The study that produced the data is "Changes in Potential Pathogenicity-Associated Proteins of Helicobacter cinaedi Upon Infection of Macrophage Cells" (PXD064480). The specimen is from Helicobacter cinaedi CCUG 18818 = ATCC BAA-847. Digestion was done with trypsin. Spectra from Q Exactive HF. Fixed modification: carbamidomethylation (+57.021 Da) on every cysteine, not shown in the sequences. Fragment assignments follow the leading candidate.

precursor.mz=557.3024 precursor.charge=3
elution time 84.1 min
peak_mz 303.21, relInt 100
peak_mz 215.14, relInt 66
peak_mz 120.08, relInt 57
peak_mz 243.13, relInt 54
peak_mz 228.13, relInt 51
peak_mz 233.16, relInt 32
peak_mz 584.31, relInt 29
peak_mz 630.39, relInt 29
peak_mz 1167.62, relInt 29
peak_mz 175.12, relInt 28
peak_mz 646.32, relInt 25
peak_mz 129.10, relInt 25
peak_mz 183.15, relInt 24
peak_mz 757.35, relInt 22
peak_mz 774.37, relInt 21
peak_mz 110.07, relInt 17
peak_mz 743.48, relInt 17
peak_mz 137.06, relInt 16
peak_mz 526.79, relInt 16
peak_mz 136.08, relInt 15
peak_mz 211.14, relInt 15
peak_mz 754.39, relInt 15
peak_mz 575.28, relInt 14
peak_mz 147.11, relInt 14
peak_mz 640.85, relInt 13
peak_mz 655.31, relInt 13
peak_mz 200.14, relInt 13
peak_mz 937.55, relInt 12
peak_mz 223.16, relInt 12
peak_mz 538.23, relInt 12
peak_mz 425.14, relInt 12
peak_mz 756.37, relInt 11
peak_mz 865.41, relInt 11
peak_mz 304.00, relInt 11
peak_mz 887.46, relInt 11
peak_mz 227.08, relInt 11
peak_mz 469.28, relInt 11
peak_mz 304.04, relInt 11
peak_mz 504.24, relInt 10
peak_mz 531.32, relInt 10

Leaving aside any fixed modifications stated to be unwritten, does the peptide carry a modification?
Yes, deamidation on N5.

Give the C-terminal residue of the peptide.
Arginine [R].

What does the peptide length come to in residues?
Residues: 14.

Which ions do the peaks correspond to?
175.12 -> y1+ +R | 303.21 -> y2+ +K | 531.32 -> y4+ +LD | 630.39 -> y5+ +V | 743.48 -> y6+ +I | 937.55 -> y8+ +GH | 469.28 -> y8++ | 526.79 -> y9++ +D | 1167.62 -> y10+ +N(+0.98) | 584.31 -> y10++ | 640.85 -> y11++ +I | 243.13 -> b2+ +LE | 215.14 -> a2+ | 425.14 -> int. N(+0.98)DGH | 110.07 -> imm(H) | 120.08 -> imm(F)

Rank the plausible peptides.
LEFIN(+0.98)DGHIVLDKR, 99%

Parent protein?
Periplasmic protein (HCBAA847_2177, A0AAI8MKV1), residues 228 to 241.

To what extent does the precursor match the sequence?
Using the theoretical m/z of 557.3018, one obtains an error of +1.1 ppm.

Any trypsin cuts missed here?
1: after K13.